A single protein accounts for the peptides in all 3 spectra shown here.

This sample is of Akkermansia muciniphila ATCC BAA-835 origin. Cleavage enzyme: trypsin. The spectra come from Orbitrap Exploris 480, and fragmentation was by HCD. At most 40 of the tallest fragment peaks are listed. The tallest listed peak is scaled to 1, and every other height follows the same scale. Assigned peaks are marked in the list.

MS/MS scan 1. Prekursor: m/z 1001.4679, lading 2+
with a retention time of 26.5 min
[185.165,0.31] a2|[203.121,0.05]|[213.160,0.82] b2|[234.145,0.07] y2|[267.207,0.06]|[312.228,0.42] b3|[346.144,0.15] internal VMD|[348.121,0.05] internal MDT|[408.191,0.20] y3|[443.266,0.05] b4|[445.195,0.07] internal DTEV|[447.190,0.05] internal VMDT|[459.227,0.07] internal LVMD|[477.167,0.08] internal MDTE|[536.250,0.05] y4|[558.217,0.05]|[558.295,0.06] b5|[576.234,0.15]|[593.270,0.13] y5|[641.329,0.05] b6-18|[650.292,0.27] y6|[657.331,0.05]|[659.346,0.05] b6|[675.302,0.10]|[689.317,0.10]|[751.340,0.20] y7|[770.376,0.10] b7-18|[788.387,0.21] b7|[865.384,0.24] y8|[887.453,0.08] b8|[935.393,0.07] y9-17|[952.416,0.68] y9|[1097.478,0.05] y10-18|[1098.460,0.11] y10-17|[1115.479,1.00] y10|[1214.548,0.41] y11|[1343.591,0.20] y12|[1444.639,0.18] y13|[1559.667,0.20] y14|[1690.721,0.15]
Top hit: VLVMDTEVYSNTGGQC(+71.04)SK - high

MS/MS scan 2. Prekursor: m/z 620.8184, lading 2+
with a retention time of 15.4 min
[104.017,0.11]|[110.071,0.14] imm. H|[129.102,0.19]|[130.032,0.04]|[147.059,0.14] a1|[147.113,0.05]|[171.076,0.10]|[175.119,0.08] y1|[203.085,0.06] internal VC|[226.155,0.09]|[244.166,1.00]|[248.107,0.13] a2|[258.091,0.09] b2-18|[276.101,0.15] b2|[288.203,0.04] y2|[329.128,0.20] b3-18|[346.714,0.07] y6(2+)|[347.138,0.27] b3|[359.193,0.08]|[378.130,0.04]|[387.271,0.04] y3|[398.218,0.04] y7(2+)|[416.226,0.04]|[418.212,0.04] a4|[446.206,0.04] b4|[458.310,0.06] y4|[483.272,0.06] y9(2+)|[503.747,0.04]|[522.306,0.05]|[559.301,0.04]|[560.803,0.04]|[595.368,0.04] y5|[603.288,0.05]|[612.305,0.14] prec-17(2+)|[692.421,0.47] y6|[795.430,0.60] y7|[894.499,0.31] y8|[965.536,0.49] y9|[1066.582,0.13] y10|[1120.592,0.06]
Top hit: C(+71.04)TAVCPHAVIR - high

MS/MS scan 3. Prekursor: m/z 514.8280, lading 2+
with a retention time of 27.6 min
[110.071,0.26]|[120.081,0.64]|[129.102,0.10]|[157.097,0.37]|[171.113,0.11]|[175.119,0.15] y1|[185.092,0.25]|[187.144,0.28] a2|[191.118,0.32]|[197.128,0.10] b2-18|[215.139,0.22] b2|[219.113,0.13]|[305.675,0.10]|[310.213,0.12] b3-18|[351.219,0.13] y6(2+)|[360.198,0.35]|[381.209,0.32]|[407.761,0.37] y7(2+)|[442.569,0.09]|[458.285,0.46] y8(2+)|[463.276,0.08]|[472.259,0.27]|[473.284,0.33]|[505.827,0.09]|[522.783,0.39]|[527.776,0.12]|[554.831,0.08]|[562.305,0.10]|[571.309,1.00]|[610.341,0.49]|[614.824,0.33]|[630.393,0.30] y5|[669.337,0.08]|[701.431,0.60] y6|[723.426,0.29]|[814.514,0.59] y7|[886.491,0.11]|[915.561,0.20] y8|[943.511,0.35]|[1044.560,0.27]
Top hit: LTLADKLVR - very high

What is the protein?
Pyruvate flavodoxin/ferredoxin oxidoreductase domain protein (Amuc_0799, B2UQ98).

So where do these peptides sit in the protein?
CTAVCPHAVIR (708-718), LTLADKLVR (964-972), VLVMDTEVYSNTGGQCSK (1004-1021).

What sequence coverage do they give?
Residues covered: 38; residues in the protein: 1192; coverage: 3%.